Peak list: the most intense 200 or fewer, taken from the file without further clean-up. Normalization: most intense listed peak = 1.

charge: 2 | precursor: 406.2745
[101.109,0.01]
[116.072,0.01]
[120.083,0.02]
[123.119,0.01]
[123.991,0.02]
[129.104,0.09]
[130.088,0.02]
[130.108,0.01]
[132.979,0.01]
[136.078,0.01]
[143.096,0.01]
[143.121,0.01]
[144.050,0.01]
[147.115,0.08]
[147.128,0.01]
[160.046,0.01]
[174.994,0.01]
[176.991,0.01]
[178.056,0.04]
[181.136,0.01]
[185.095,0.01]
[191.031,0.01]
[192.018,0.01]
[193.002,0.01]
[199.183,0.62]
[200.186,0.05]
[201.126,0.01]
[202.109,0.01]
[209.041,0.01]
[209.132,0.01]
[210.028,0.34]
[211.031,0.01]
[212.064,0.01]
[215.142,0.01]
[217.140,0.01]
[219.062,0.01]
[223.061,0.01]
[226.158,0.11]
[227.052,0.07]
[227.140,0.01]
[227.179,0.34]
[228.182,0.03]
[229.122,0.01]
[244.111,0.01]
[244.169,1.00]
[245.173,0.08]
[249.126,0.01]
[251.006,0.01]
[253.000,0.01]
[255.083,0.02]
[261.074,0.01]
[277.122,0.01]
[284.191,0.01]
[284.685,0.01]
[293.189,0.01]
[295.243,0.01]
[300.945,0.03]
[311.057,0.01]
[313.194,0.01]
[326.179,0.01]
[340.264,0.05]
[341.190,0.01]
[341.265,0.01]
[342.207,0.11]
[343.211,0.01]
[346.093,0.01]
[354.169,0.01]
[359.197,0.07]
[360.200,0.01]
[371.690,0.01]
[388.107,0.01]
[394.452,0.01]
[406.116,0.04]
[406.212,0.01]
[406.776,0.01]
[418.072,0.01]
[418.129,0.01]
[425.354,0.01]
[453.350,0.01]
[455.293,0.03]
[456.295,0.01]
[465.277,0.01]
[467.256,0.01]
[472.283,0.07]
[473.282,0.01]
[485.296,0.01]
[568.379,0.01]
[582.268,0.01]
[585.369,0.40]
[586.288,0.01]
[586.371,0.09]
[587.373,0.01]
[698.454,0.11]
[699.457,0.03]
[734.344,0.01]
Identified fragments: 244.17 is y2, 199.18 is a2, 585.37 is y5, 227.18 is b2, 698.45 is y6, 226.16 is y2-H2O, 342.21 is internal-LID, 586.37 is y5 isotope, 129.10 is y1-H2O, 245.17 is y2 isotope, 147.12 is y1, 359.20 is y3, 472.28 is y4, 340.26 is b3, 200.19 is a2 isotope, 455.29 is internal-ILID, 699.46 is y6 isotope, 228.18 is b2 isotope, 130.09 is y1-NH3, 101.11 is imm(K), 341.19 is y3-H2O, 229.12 is internal-ID, 343.21 is internal-LID isotope, 227.14 is y2-NH3, 568.38 is b5, 360.20 is y3 isotope, 456.30 is internal-ILID isotope, 341.27 is b3 isotope, 201.13 is internal-ID-CO, 293.19 is y5++, 453.35 is b4, 587.37 is y5 2nd isotope, 130.11 is y1-H2O isotope, 425.35 is a4
Peptide call: LILIDPK, 50% or LLLIDPK, 50%

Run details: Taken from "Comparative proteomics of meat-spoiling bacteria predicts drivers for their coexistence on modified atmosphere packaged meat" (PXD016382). Conditions of this sample: material: bacterial cells; medium: meat simulation medium; time: exponential growth phase. The digestion used trypsin. Fragmentation by HCD; spectra measured on Q Exactive HF-X.